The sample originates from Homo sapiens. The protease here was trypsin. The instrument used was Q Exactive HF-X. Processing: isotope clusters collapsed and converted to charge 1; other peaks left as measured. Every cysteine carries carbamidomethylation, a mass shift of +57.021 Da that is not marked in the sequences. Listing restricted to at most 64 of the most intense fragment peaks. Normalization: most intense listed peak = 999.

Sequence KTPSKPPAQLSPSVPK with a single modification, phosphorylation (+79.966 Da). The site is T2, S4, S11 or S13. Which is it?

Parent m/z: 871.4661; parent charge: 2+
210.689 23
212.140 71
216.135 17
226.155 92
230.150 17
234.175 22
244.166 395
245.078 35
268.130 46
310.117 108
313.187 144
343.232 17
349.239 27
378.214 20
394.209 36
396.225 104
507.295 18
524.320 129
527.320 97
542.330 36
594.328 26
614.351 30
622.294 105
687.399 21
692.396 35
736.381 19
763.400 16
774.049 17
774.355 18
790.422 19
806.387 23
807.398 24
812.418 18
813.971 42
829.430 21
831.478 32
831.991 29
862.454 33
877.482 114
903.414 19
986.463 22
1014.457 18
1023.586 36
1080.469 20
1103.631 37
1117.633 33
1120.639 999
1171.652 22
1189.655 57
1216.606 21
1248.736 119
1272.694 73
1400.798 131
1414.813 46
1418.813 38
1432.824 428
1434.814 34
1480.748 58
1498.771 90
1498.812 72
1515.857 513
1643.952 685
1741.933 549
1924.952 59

Modification at T2 explains b2 at 310.117 and y14 at 1432.824; modification at S4 does not. T2, not S11, is consistent with y11 at 1120.639, y12 at 1248.736 and y14 at 1432.824. A modification at T2 accounts for y11 at 1120.639, y12 at 1248.736 and y14 at 1432.824, whereas one at S13 does not. Site = T2; peptide = KT[Phospho]PSKPPAQLSPSVPK.

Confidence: firm, 98%
Fragment matches:
mz,ion
1120.639,y11
1741.933,precursor
1515.857,y15-H3PO4
1432.824,y14
244.166,y2
313.187,PSK internal
1400.798,b14-H3PO4
524.320,b5-H3PO4
1248.736,y12
310.117,b2
622.294,b5
396.225,b4-H3PO4
527.320,y5
226.155,y2-H2O
1498.771,b14
212.140,b2-H3PO4
1480.748,b14-H2O
1414.813,y14-H2O
1023.586,y10
394.209,PPAQ internal
1117.633,b11-H3PO4
862.454,precursor-H2O++
614.351,y6
594.328,PPAQLS internal
507.295,PSKPP internal
343.232,y3
216.135,SK internal